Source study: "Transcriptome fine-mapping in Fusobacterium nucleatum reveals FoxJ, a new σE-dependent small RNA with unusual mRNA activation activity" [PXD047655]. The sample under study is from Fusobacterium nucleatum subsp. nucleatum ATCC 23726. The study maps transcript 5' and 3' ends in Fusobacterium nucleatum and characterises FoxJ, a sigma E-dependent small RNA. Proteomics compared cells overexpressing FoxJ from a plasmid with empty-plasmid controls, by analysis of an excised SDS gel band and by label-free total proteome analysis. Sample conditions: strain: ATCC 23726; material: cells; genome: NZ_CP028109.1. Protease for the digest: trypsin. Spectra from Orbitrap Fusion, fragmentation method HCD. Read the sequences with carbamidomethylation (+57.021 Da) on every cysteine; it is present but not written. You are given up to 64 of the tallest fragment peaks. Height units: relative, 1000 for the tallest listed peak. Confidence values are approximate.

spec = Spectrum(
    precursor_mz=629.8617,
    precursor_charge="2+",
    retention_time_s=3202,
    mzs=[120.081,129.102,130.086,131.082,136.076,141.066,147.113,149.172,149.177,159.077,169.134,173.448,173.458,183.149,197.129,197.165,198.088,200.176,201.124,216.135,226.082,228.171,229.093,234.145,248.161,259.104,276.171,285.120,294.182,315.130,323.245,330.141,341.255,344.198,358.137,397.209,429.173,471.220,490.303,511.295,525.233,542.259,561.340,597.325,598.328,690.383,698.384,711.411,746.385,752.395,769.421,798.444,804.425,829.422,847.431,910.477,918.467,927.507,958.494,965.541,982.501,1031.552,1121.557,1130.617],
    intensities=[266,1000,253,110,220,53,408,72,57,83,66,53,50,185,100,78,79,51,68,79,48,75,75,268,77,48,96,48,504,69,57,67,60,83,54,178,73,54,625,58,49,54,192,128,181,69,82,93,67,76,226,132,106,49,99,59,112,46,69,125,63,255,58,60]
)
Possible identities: {"KVLNNEAPVFK": "very strong, 99%"}
Modified residues: none; Elemental formula: C58H95N15O16; Calculated monoisotopic mass: 1257.7081 Da; Mass error: +0.6 ppm; Matched intensity: 65%; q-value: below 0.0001; Protein match: Phosphoenolpyruvate-dependent sugar phosphotransferase system, EIIA 2 (fruA, D5RB98); Protein's organism: Fusobacterium nucleatum; Measured neutral mass: 1257.709 Da
Assignments:
120.081	imm. F
129.102	y1-H2O
130.086	y1-NH3
147.113	y1
169.134	int PV-CO
197.129	int PV
200.176	a2
228.171	b2
229.093	int NN
276.171	b5-H2O²⁺
294.182	y2
315.130	int NEA
323.245	b3-H2O
341.255	b3
344.198	int PVF
358.137	int NNE
397.209	int EAPV
429.173	int NNEA
471.220	int LNNE
490.303	y4
561.340	y5
690.383	y6
698.384	b6
752.395	b7-NH3
769.421	b7
804.425	y7
918.467	y8
965.541	b9
1031.552	y9
1130.617	y10